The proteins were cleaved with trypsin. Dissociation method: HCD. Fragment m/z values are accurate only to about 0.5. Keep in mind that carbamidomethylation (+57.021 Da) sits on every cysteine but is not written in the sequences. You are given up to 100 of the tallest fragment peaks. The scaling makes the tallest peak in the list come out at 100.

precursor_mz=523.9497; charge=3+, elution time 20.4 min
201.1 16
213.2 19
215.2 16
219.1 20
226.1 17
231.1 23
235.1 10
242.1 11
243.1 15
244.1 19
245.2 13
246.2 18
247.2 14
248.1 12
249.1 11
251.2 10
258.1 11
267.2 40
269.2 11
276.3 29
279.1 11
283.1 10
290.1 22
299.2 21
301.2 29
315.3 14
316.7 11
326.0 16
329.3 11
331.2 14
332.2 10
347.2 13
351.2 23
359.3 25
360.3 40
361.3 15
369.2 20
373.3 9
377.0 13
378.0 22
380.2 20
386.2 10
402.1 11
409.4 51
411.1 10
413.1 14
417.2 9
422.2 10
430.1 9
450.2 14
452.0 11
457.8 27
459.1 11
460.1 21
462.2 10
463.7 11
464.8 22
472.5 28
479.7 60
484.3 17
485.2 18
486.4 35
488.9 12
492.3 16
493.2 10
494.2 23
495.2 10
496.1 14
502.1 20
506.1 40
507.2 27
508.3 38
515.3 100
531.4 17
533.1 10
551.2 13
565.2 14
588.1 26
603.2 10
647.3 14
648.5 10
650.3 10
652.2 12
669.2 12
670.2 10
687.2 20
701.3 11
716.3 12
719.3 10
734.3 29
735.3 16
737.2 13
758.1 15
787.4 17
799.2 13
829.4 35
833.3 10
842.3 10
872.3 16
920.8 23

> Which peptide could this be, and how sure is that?
1. RGHVTVSVSTSGASPK (very high, 99%)

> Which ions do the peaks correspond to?
734.3 -> y8 | 351.2 -> b3 | 244.1 -> y2 | 735.3 -> y8 isotope | 647.3 -> y7 | 331.2 -> y3 | 450.2 -> b4 | 551.2 -> b5 | 402.1 -> y4 | 650.3 -> b6 | 833.3 -> y9 | 462.2 -> b9++

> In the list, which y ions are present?
y2, y3, y4, y7, y8 and y9.

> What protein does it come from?
Precorrin-2 dehydrogenase (sirC, O34813), residues 116 to 131.

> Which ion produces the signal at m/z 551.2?
m/z 551.2 is b5: the first 5 residues (RGHVT), charge 1+.

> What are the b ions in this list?
b3, b4, b5, b6 and b9.